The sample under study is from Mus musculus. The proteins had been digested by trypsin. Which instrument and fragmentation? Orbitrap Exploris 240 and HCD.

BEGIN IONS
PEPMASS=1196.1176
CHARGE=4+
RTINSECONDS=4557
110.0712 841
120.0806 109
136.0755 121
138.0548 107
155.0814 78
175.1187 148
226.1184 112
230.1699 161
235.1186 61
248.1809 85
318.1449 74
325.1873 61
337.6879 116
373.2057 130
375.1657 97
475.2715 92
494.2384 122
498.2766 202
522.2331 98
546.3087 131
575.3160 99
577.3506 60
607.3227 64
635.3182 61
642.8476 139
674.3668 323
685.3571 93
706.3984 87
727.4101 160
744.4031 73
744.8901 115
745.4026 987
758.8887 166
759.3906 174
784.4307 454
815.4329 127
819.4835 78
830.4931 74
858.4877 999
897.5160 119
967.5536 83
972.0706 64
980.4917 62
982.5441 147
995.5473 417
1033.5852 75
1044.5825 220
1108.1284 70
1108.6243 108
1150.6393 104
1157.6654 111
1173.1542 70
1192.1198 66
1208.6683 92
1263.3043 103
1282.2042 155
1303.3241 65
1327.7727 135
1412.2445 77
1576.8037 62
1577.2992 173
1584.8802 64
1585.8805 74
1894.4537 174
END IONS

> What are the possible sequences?
[+229.1629]-SSAAQAIHPGYGFLSENMEFAELC[+57.0215]K[+229.1629]QEGIIFIGPPSSAIR (high, 99%)

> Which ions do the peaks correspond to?
110.07: imm. H
120.08: imm. F
136.08: imm. Y
155.08: int. PG
175.12: y1
230.17: intact tag
235.12: int. HP
318.14: int. PGY
375.17: int. PGYG
475.27: b3
498.28: b8++
522.23: int. PGYGF
546.31: b4
575.32: b10++
635.32: int. PGYGFL
674.37: b5
685.36: b12++
727.41: y7
745.40: b6
758.89: b13++
759.39: b13++ iso1
784.43: y8
815.43: b14++
830.49: a7
858.49: b7
897.52: y9
967.55: a8
980.49: b17++
995.55: b8
1044.58: y10
1108.13: y18++
1108.62: y18++ iso1
1157.67: y11
1327.77: y13
1576.80: y26++
1577.30: y26++ iso1
1584.88: y15
1585.88: y15 iso1

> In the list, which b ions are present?
b3, b4, b5, b6, b7, b8, b10, b12, b13, b14 and b17.

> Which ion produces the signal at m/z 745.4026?
m/z 745.4026 is identified as b6, representing the first 6 residues (SSAAQA), charge 1+.

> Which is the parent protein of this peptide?
Methylcrotonoyl-CoA carboxylase subunit alpha, mitochondrial (Mccc1, Q99MR8), residues 115 to 154.

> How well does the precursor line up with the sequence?
Calculated m/z 1196.1172 implies an error of +0.3 ppm.